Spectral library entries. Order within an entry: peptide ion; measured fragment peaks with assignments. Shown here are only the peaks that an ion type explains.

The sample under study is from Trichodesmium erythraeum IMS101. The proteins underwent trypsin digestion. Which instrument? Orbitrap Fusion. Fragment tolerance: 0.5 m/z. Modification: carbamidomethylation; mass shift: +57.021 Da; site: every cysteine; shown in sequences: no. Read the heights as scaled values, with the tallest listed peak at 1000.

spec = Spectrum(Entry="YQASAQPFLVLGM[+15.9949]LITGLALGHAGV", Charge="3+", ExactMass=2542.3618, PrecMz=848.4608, peak_list=[(136.09, 309, "imm Y"), (275.04, 188, "b(2)-NH3"), (292.08, 532, "b(2)"), (383.16, 479, "y(4)"), (433.14, 254, "b(4)-NH3"), (440.19, 496, "y(5)"), (450.15, 333, "b(4)"), (521.19, 258, "b(5)"), (553.23, 499, "y(6)"), (624.24, 441, "y(7)"), (632.15, 282, "b(6)-NH3"), (649.24, 638, "b(6)"), (794.41, 268, "y(9)"), (895.42, 1000, "y(10)"), (896.41, 642, "y(10) isotope"), (1006.55, 204, "b(9)"), (1008.48, 247, "y(11)"), (1105.50, 222, "b(10)")])
Estimated probability: 99%

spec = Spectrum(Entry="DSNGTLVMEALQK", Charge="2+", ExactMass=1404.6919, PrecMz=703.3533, peak_list=[(147.10, 125, "y(1)"), (175.12, 195, "a(2)"), (185.10, 114, "b(2)-H2O"), (203.10, 183, "b(2)"), (257.22, 227, "y(2)-H2O"), (258.17, 339, "y(2)-NH3"), (275.22, 339, "y(2)"), (299.15, 107, "b(3)-H2O"), (388.28, 268, "y(3)"), (457.18, 242, "b(5)-H2O"), (459.28, 472, "y(4)"), (460.30, 111, "y(4) isotope"), (570.25, 213, "b(6)-H2O"), (588.31, 409, "y(5) or b(6)"), (719.37, 1000, "y(6)"), (720.38, 342, "y(6) isotope"), (818.42, 986, "y(7)"), (819.44, 361, "y(7) isotope"), (931.51, 492, "y(8)"), (932.49, 226, "y(8) isotope"), (1032.59, 183, "y(9)"), (1089.54, 174, "y(10)")])
Estimated probability: 99%